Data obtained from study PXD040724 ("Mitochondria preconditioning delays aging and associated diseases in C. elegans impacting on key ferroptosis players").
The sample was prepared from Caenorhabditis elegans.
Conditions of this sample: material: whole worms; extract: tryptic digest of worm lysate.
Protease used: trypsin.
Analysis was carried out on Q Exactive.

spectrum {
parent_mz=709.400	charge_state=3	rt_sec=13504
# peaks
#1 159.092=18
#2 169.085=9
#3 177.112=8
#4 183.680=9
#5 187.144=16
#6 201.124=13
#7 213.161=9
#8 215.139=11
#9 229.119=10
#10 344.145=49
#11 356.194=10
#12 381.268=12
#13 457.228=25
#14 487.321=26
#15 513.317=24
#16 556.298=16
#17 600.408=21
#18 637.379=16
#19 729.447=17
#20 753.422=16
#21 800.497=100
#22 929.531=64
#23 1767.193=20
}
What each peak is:
800.497  y7
929.531  y8
344.145  b3
487.321  y4
457.228  b4
600.408  y5
729.447  y6
187.144  y3^2+
201.124  a2
215.139  TL internal
229.119  b2
213.161  LV internal
Candidates, best first: {"IDDLLVTLSNLEAEINLLK": 0.98}
Chemical formula: C95H164N22O32
Residues whose order the peaks leave open: I1-D2, L5-L11, L17-K19